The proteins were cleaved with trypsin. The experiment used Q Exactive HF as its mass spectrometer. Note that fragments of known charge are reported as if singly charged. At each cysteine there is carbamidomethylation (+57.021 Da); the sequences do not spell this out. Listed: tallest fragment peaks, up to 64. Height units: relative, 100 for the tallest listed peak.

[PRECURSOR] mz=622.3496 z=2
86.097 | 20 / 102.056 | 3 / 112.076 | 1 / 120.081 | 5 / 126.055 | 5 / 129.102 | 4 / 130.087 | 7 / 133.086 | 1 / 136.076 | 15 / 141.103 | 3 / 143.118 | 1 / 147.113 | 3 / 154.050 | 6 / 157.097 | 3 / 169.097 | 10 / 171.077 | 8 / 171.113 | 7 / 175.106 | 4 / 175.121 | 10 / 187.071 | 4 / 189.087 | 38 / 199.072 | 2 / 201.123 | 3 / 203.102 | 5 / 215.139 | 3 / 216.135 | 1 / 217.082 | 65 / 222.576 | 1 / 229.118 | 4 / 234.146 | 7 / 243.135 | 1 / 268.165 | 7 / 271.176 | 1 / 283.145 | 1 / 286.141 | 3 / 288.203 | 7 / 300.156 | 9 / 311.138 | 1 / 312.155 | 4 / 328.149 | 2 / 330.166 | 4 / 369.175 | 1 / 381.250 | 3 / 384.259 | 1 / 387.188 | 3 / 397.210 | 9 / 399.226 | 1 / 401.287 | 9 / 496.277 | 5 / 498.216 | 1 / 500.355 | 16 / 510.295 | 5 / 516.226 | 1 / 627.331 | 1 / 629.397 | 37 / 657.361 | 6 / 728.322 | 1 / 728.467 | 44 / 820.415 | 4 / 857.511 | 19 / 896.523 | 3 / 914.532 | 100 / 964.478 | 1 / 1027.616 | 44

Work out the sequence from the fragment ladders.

The precursor is at m/z 622.3496, its charge is 2+, and its neutral mass is 1242.685 Da.

y ions read from the C-terminal end; the starting point is water plus a proton (19.018):
y1 175.121: +156.103 = R
y2 288.203: +113.082 = L/I
y3 401.287: +113.084 = L/I
y4 500.355: +99.068 = V
y5 629.397: +129.042 = E
y6 728.467: +99.070 = V
y7 857.511: +129.044 = E
y8 914.532: +57.021 = G
y9 1027.616: +113.084 = L/I
Remaining mass between the last y ion and MH+: 216.08 = a gap that fits D + T, or E + S (order open)

b series from the N-terminal end, starting value H+ (1.007):
b2 217.082: +216.075 = a gap that fits D + T, or E + S (order open)
b3 330.166: +113.084 = L/I
b4 387.188: +57.022 = G
b5 516.226: +129.038 = E

These singly charged ions give only part of the sequence: (216.075 Da)LGEVEVLLR. Each L may be isoleucine.

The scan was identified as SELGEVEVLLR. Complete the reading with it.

Gap 216.075 -> SE (216.075)
Calculated mass 1242.682 Da; observed 1242.685 Da.

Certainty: confident
Ions assigned: 175.12 (y1); 288.20 (y2); 401.29 (y3); 500.36 (y4); 629.40 (y5); 728.47 (y6); 857.51 (y7); 914.53 (y8); 1027.62 (y9); 217.08 (b2); 330.17 (b3); 387.19 (b4); 516.23 (b5); 271.18 (y2-NH3); 384.26 (y3-NH3); 896.52 (y8-H2O); 199.07 (b2-H2O); 312.16 (b3-H2O); 369.18 (b4-H2O); 498.22 (b5-H2O); 189.09 (a2); 143.12 (internal LG-CO); 171.11 (internal LG); 187.07 (internal GE); 201.12 (internal EV-CO); 215.14 (internal EL-CO); 229.12 (internal EV); 243.14 (internal EL); 286.14 (internal GEV); 300.16 (internal ELG); 399.23 (internal LGEV); 86.10 (imm. L/I); 102.06 (imm. E)